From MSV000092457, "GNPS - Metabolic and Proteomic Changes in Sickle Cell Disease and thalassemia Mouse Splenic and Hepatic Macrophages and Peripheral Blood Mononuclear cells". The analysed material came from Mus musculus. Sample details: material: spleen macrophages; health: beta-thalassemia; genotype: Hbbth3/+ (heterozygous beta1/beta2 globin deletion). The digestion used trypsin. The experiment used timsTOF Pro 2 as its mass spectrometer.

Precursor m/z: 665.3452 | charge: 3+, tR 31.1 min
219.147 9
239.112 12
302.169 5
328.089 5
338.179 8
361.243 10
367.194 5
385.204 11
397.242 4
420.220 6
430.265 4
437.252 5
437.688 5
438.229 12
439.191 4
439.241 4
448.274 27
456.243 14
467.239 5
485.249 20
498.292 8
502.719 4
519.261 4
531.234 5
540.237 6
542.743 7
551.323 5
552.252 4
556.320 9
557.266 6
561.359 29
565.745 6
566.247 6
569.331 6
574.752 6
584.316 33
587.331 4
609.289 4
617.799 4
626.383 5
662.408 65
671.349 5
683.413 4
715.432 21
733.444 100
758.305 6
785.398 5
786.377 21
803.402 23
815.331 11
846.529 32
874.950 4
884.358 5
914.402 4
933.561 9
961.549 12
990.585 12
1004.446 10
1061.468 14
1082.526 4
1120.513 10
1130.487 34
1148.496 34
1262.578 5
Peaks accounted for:
a2	219.147
int TH	239.112
int TIS	302.169
int VTH	338.179
y3	361.243
y4-H2O	430.265
int VTHV	437.252
int HVSD	439.191
y4	448.274
b4-H2O	467.239
b4	485.249
b8^2	502.719
b9^2	531.234
a5	556.320
y5	561.359
b10-H2O^2	565.745
b10-H2O^2 M+1	566.247
b10^2	574.752
b5	584.316
y6	662.408
b6	671.349
y7-H2O	715.432
y7	733.444
b7	786.377
y8	846.529
y9	933.561
y10	990.585
b8	1004.446
b9	1061.468
b10-H2O	1130.487
b10	1148.496
Rank 1: FVTHVSDW[Dioxidation]GSLATISTIK
Assignment confidence: 90%
PTMs: dioxidation on W8 | Monoisotopic mass: 1993.0157 Da | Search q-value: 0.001